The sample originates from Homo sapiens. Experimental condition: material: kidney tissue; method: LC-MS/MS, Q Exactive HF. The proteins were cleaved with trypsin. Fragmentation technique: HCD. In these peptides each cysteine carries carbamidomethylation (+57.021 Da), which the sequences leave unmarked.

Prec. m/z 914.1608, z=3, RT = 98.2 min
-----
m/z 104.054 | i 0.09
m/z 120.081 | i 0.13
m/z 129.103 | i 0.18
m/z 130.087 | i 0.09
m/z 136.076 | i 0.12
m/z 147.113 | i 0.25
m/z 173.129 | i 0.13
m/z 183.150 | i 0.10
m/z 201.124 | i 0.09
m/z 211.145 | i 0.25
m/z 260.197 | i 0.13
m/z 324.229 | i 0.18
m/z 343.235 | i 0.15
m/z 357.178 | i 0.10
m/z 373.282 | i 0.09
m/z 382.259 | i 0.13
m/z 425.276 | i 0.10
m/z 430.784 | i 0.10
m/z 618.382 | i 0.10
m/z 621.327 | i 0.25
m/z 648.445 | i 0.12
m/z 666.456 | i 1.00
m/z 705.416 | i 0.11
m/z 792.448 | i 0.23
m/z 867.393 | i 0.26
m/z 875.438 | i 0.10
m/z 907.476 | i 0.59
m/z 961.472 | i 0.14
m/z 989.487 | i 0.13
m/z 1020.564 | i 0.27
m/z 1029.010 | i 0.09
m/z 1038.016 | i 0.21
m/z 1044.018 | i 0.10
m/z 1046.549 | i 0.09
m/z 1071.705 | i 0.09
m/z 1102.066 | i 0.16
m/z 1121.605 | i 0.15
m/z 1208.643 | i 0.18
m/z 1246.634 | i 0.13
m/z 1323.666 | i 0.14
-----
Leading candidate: KLTPLLPPPLTDMDSTLDSSTGSLLK [0.99]
Modifications: none
Chemical formula: C121H206N28O41S
Calculated monoisotopic mass: 2739.4616 Da
Error: -0.4 ppm
Bond coverage: 15 of 25
From protein: Inner nuclear membrane protein Man1 (LEMD3, Q9Y2U8)
Protein positions: 363-388
Species: Homo sapiens
Neutral mass: 2739.461 Da
Interpreted peaks:
-----
m/z 104.054 | i 0.09 | id M immonium
m/z 120.081 | i 0.13 | id unknown
m/z 129.103 | i 0.18 | id y1-H2O+
m/z 130.087 | i 0.09 | id y1-NH3+
m/z 136.076 | i 0.12 | id unknown
m/z 147.113 | i 0.25 | id y1+
m/z 173.129 | i 0.13 | id int. SL-CO
m/z 183.150 | i 0.10 | id int. PL-CO
m/z 201.124 | i 0.09 | id int. SL
m/z 211.145 | i 0.25 | id int. PL
m/z 260.197 | i 0.13 | id y2+
m/z 324.229 | i 0.18 | id int. PLL
m/z 343.235 | i 0.15 | id b3+
m/z 357.178 | i 0.10 | id unknown
m/z 373.282 | i 0.09 | id y3+
m/z 382.259 | i 0.13 | id b7++
m/z 425.276 | i 0.10 | id int. LTPL
m/z 430.784 | i 0.10 | id b8++
m/z 618.382 | i 0.10 | id y6+
m/z 621.327 | i 0.25 | id int. PPPLTD
m/z 648.445 | i 0.12 | id b6-H2O+
m/z 666.456 | i 1.00 | id b6+
m/z 705.416 | i 0.11 | id y7+
m/z 792.448 | i 0.23 | id y8+
m/z 867.393 | i 0.26 | id unknown
m/z 875.438 | i 0.10 | id unknown
m/z 907.476 | i 0.59 | id y9+
m/z 961.472 | i 0.14 | id unknown
m/z 989.487 | i 0.13 | id y19++
m/z 1020.564 | i 0.27 | id y10+
m/z 1029.010 | i 0.09 | id y20-H2O++
m/z 1038.016 | i 0.21 | id y20++
m/z 1044.018 | i 0.10 | id unknown
m/z 1046.549 | i 0.09 | id unknown
m/z 1071.705 | i 0.09 | id unknown
m/z 1102.066 | i 0.16 | id unknown
m/z 1121.605 | i 0.15 | id y11+
m/z 1208.643 | i 0.18 | id y12+
m/z 1246.634 | i 0.13 | id unknown
m/z 1323.666 | i 0.14 | id y13+
-----